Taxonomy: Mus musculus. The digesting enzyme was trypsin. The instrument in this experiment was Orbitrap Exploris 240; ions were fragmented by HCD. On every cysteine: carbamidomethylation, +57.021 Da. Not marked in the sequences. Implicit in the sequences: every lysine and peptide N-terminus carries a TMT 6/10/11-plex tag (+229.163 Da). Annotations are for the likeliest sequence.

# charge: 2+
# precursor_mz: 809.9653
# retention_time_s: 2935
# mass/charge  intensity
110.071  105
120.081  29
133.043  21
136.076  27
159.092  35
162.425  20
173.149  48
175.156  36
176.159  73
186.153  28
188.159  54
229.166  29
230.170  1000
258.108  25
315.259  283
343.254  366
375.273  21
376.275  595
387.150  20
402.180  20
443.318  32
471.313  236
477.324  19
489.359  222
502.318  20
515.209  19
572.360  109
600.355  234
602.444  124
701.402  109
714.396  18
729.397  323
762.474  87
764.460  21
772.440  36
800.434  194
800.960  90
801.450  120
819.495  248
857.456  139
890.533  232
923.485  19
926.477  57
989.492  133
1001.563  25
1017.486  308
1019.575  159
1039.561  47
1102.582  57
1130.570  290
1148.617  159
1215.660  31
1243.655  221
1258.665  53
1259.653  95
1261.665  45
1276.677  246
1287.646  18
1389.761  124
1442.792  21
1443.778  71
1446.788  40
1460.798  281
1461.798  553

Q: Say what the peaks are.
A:
376.275,y1 +K
489.359,y2 +I
602.444,y3 +L
762.474,y4 +C
819.495,y5 +G
890.533,y6 +A
1019.575,y7 +E
1148.617,y8 +E
1276.677,y9 +Q
343.254,b1 +I
471.313,b2 +Q
600.355,b3 +E
729.397,b4 +E
800.434,b5 +A
857.456,b6 +G
1017.486,b7 +C
1130.570,b8 +L
1243.655,b9 +I
1001.563,y7-H2O
1258.665,y9-H2O
1259.653,y9-NH3
315.259,a1
443.318,a2
572.360,a3
701.402,a4
772.440,a5
989.492,a7
1102.582,a8
1215.660,a9
800.960,parent-H2O^2+
801.450,parent-NH3^2+
258.108,int. QE
387.150,int. QEE
402.180,int. AGCL
133.043,Imm-C(cam)
230.170,tag ion

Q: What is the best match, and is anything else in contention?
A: IQEEAGCLIK - confident, 99%

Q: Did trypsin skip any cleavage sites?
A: Missed sites: 0.

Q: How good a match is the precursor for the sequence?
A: From the calculated m/z, 809.9656, an error of -0.3 ppm follows.

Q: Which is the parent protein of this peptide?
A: Cytochrome P450 2A12 (Cyp2a12, P56593), residues 148 to 157; the same sequence is also encoded elsewhere (other genes: 1).

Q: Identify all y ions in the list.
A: y1, y2, y3, y4, y5, y6, y7, y8 and y9.